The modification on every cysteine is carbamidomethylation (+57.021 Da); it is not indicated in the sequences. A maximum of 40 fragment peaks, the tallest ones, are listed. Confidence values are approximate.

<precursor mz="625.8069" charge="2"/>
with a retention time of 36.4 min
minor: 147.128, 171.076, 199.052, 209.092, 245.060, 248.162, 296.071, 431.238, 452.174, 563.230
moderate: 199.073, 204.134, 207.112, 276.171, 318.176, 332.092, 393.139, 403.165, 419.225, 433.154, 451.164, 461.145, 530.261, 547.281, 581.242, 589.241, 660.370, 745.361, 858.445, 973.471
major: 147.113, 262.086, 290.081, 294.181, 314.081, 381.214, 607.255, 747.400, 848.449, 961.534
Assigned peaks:
147.113	y1
290.081	b2
262.086	a2
848.449	y8
961.534	y9
747.400	y7
419.225	y4
403.165	b3
318.176	y3
660.370	y6
530.261	y5-NH3
547.281	y5
204.134	y2
Assignment: CELTSLQTNGK
Match confidence: 0.99
Next best: -
Modifications: only the fixed ones | Precursor error: +1.6 ppm | Explained intensity: 53% | Bond coverage: 9 of 10 | Source protein: Platelet glycoprotein Ib alpha chain (Gp1ba, O35930) | Position in protein: 81-91 | Species: Mus musculus | Precursor neutral mass: 1249.599 Da

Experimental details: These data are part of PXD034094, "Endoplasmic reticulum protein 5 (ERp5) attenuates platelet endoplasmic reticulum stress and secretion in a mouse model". Sample: Mus musculus. Conditions of this sample: genotype: wild type; material: platelet releasate; treatment: thrombin 0.5 U/ml; time: 5 min; sex: male. The digesting enzyme was trypsin. Precursors were fragmented using HCD; instrument: Q Exactive HF.